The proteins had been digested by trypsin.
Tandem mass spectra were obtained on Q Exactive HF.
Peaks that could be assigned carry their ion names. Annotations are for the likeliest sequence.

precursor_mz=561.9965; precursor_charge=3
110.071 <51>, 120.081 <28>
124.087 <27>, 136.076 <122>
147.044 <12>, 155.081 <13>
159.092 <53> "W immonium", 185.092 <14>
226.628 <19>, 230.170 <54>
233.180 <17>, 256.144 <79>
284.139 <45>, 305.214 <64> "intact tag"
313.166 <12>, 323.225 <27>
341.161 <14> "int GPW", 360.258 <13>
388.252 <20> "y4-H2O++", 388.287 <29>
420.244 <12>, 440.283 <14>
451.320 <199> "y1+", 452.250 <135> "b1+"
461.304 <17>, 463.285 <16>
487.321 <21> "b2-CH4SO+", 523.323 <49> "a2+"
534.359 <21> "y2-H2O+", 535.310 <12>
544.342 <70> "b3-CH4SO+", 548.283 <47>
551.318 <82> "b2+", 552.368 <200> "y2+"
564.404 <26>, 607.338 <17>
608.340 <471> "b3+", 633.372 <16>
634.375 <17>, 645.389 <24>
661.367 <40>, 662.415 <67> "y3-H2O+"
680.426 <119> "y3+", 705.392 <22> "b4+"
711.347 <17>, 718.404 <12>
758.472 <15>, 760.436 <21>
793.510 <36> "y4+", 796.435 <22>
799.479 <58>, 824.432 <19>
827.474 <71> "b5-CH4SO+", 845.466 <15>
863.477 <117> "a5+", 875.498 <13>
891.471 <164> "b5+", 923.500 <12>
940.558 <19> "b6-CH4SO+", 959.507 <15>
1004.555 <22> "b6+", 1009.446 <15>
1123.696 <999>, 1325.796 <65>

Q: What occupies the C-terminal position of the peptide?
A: Lysine [K].

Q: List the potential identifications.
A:
1) [TMTpro]-M[Oxidation]VGPWIQTK[TMTpro] (prob. 0.99)

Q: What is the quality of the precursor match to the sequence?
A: Against the calculated m/z of 561.9964, the error is +0.1 ppm.